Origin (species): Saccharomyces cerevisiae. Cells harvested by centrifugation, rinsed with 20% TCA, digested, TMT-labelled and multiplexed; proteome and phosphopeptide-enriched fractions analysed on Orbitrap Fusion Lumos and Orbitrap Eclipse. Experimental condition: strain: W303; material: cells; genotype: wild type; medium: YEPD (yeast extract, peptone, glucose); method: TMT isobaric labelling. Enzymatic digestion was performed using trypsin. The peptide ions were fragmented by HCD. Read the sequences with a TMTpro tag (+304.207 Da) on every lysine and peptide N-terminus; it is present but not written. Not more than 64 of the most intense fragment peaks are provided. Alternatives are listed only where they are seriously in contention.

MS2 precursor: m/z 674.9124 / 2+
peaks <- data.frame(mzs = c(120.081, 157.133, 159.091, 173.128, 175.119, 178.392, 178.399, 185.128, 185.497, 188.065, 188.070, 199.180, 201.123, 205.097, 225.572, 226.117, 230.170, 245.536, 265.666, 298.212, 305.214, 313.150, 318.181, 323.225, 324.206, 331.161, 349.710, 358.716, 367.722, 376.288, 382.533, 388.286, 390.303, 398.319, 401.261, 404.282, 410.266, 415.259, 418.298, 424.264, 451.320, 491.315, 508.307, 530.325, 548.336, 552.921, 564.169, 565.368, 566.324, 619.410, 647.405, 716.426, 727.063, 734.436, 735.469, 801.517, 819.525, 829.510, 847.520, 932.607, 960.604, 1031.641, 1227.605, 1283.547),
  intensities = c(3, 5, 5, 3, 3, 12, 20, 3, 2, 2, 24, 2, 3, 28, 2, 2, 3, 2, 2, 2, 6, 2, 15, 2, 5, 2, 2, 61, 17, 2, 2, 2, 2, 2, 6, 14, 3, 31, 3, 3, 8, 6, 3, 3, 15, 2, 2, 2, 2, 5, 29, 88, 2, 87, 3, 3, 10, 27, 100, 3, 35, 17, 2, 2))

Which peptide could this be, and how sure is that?
VSGVSLLALW
Certainty: 0.99

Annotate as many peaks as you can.
b6 (847.520), b5-18 (716.426), b5 (734.436), b7 (960.604), b4 (647.405), y1 (205.097), b6-18 (829.510), b8 (1031.641), y2 (318.181), b3 (548.336), b1 (404.282), a6 (819.525), b2 (491.315), cleaved tag (305.214), a4 (619.410), immonium W (159.091), int LA-28 (157.133), int SL (201.123), int LA (185.128), b3-18 (530.325), a7 (932.607), int SL-28 (173.128), a1 (376.288), int LLA (298.212), int SGVS (331.161)

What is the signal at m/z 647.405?
At m/z 647.405: b4, corresponding to the first 4 residues (VSGV), charge 1+.

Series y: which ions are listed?
y1 and y2.